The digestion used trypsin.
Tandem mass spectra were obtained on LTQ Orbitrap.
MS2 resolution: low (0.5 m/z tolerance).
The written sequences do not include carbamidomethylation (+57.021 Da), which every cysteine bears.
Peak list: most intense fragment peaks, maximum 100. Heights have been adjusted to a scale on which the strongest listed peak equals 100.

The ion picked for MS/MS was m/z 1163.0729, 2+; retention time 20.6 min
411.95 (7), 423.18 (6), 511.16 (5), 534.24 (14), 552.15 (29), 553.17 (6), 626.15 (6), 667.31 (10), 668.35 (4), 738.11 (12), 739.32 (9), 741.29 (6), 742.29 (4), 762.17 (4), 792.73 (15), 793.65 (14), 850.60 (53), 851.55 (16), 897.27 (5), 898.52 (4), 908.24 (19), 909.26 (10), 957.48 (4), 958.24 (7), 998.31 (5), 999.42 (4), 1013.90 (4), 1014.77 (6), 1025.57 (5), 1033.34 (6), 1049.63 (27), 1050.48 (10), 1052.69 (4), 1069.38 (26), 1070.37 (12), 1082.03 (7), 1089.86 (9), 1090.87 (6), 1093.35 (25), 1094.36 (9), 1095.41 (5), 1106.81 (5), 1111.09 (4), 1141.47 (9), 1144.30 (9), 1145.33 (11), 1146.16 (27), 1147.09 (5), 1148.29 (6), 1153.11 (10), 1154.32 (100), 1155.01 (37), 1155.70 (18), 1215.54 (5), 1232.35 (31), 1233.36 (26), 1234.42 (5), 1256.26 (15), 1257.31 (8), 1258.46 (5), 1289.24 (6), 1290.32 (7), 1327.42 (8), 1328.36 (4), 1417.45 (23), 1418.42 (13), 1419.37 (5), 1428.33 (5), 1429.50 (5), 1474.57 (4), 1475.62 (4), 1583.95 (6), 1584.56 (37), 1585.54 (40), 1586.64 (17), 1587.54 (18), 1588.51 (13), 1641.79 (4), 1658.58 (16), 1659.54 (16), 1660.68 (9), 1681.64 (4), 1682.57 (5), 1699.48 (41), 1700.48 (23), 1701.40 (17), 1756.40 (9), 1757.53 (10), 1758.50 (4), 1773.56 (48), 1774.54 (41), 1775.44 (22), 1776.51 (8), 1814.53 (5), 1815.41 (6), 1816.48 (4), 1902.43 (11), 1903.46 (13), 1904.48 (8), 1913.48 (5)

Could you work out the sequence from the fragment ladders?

Taking the precursor at m/z 1163.0729 with its charge of 2+, we get a neutral mass of 2324.131 Da.

y ions read from the C-terminal end; the starting point is water plus a proton (19.018):
y(n) 423.18: +404.16 = a stretch of undetermined residues
y(n) 552.15: +128.97 = E
y(n) 667.31: +115.16 = D
y(n) 738.11: +70.80 = A
y(n) 908.24: +170.13 = a gap (could be A + V, or G + L/I, in either order)
y(n) 1093.35: +185.11 = a gap (could be A + N, or G + K/Q, in either order)
y(n) 1256.26: +162.91 = Y
y(n) 1327.42: +71.16 = A
y(n) 1428.33: +100.91 = T
y(n) 1584.56: +156.23 = R
y(n) 1699.48: +114.92 = D
y(n) 1814.53: +115.05 = D
Going from the last y ion to the whole peptide (MH+): 510.61 = a stretch of undetermined residues

b ladder as read from the N-terminus, with a proton (1.007) as the base:
b(n) 411.95: +410.94 = a stretch of undetermined residues
b(n) 511.16: +99.21 = V
b(n) 626.15: +114.99 = D
b(n) 741.29: +115.14 = D
b(n) 897.27: +155.98 = R
b(n) 998.31: +101.04 = T
b(n) 1069.38: +71.07 = A
b(n) 1232.35: +162.97 = Y
b(n) 1289.24: +56.89 = G
b(n) 1417.45: +128.21 = K/Q
b(n) 1474.57: +57.12 = G
b(n) 1658.58: +184.01 = a gap (could be A + L/I, or P + S, in either order)
b(n) 1773.56: +114.98 = D

b 1474.57 plus y 738.11 differs from the neutral mass plus two protons by 113.47 = L/I

Combined: [410.94]VDDRTAYG(K/Q)GLADE[404.16]. These steps give only the mass of each gap. L is written for L/I.

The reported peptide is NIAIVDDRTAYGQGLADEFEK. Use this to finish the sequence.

NIAI weighs 411.248, for the gap of 410.94.
FEK weighs 404.206, for the gap of 404.16.
The whole peptide comes to 2324.128 Da, against 2324.131 measured.

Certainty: very strong
Explained peaks: 411.95 b4, 423.18 y3, 511.16 b5, 552.15 y4, 553.17 y4 13C, 626.15 b6, 667.31 y5, 668.35 y5 13C, 738.11 y6, 741.29 b7, 792.73 y14^2, 850.60 y15^2, 897.27 b8, 908.24 y8, 909.26 y8 13C, 957.48 y17^2, 998.31 b9, 999.42 b9 13C, 1013.90 y18^2, 1049.63 y19^2, 1069.38 b10, 1070.37 b10 13C, 1089.86 b20^2, 1093.35 y10, 1094.36 y10 13C, 1154.32 precursor-18^2, 1155.01 precursor-17^2, 1232.35 b11, 1233.36 b11 13C, 1256.26 y11, 1257.31 y11 13C, 1289.24 b12, 1327.42 y12, 1328.36 y12 13C, 1417.45 b13, 1418.42 b13 13C, 1428.33 y13, 1474.57 b14, 1475.62 b14 13C, 1584.56 y14, 1585.54 y14 13C, 1658.58 b16, 1659.54 b16 13C, 1681.64 y15-18, 1682.57 y15-17, 1699.48 y15, 1700.48 y15 13C, 1773.56 b17, 1774.54 b17 13C, 1814.53 y16, 1815.41 y16 13C